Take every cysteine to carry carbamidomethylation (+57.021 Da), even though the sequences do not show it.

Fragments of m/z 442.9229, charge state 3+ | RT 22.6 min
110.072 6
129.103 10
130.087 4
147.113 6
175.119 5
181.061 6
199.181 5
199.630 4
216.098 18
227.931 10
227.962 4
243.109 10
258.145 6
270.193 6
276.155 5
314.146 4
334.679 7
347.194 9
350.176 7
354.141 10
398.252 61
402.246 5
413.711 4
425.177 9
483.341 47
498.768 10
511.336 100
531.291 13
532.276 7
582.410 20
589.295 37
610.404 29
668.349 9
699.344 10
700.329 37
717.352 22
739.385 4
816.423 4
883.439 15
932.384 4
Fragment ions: 147.113 -> y1 | 276.155 -> y2 | 347.194 -> y3 | 532.276 -> y5 | 589.295 -> y6 | 717.352 -> y7 | 816.423 -> y8 | 270.193 -> b2 | 398.252 -> b3 | 199.630 -> b3²⁺ | 511.336 -> b4 | 610.404 -> b5 | 129.103 -> y1-H2O | 130.087 -> y1-NH3 | 258.145 -> y2-H2O | 699.344 -> y7-H2O | 700.329 -> y7-NH3 | 350.176 -> y7-H2O²⁺ | 483.341 -> a4 | 582.410 -> a5 | 243.109 -> int. QGG | 314.146 -> int. GGQA
Suggested sequence: RLQLVQGGQAEK
Confidence: 99%
Formula: C56H99N19O18 | Precursor mass error: +4.0 ppm | Residues the ladder does not order: R1-L2, G8-Q9
Another precursor seems to contribute: SQLLGSAHEVQR/3 at m/z 442.24, with 175.119 -> y1 | 216.098 -> b2 | 402.246 -> y3 | 531.291 -> y4 | 668.349 -> y5 | 739.385 -> y6 | 883.439 -> y8

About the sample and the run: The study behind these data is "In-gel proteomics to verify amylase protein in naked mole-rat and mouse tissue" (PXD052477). Organisms in this study: Mus musculus and Heterocephalus glaber. The protein sample was treated with trypsin for digestion. Fragment spectra were generated by HCD and measured on Orbitrap Exploris 480.